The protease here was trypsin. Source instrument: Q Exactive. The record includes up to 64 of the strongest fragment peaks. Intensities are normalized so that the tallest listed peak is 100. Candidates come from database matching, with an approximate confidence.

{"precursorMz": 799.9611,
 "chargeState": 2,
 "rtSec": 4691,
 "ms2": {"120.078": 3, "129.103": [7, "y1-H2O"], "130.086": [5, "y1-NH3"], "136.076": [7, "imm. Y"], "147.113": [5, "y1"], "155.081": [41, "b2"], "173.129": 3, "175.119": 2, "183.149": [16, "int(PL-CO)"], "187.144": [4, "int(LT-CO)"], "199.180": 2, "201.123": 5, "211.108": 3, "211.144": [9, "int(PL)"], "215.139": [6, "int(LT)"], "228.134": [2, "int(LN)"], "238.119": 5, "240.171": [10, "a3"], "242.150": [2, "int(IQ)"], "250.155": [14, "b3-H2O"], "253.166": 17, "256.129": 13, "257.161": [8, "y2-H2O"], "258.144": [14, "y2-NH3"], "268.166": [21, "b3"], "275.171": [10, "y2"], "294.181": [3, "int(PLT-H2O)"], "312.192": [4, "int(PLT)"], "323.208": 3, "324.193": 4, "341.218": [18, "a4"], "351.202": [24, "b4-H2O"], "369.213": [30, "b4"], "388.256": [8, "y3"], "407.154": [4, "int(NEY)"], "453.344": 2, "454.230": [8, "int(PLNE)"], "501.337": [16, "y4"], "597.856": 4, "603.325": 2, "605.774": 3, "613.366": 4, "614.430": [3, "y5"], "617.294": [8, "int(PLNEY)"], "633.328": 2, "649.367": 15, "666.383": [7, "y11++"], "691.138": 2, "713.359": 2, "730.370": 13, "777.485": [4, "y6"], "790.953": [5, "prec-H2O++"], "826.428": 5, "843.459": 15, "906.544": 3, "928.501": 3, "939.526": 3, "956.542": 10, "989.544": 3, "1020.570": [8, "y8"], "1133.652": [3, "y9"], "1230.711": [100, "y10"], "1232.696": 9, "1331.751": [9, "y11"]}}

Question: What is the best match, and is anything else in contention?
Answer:
1. GPLTPLNEYILIQK	very strong, 99%

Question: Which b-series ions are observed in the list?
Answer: b2, b3 and b4.

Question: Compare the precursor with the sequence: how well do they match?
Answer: theoretical_mz=799.9612; error=-0.2 ppm.

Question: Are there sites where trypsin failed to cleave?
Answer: There are none.

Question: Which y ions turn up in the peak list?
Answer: y1, y2, y3, y4, y5, y6, y8, y9, y10 and y11.